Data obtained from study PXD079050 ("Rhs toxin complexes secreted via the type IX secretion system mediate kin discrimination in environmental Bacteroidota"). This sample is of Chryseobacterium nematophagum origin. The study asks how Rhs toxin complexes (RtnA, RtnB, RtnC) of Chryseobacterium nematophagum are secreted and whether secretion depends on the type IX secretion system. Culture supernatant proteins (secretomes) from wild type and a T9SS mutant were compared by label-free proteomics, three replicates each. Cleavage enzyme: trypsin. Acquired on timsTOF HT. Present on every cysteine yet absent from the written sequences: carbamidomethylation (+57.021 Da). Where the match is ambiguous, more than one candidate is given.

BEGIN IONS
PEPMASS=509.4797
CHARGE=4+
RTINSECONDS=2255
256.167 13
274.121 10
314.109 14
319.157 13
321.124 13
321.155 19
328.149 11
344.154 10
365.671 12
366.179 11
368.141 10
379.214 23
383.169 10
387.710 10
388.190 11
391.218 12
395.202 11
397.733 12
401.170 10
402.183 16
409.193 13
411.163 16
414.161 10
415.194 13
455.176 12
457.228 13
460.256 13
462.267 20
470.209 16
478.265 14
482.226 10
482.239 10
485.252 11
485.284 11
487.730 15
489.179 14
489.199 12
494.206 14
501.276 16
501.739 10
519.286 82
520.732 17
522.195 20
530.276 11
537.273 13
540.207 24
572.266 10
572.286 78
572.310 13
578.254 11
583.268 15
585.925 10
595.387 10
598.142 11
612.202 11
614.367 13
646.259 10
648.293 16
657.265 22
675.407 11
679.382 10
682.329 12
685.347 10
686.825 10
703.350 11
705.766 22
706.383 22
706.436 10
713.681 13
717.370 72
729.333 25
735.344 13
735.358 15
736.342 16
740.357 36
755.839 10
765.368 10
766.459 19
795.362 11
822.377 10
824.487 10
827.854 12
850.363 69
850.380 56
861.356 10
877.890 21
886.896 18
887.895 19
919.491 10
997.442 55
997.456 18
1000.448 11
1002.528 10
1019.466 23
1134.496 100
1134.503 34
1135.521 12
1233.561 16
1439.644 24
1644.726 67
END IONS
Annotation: 321.155 (y2-NH3), 395.202 (ASHV internal), 411.163 (DASH internal), 485.252 (y3), 489.199 (b4-H2O), 572.286 (y4), 578.254 (b5), 729.333 (y11 2+), 735.344 (y5), 755.839 (y12-H2O 2+), 822.377 (y13 2+), 850.380 (y6), 877.890 (y14-H2O 2+), 886.896 (y14 2+), 997.442 (y7), 1134.503 (y8), 1233.561 (y9), 1439.644 (y11-H2O)
Best candidate: VYEDASHVHFDYSFYR
Estimated confidence: secure, 99%
Formula: C95H123N23O28; Theoretical neutral mass: 2033.8908 Da; Cleavages seen: 10 of 15; Protein match: Phosphoribosylamine--glycine ligase (purD, A0A3M7LCL0); Protein positions: 391-406; Protein's organism: Chryseobacterium nematophagum; Neutral mass: 2033.890 Da; Stretches of unproven order: V1-Y2, D4-A5, S6-H7, F14-R16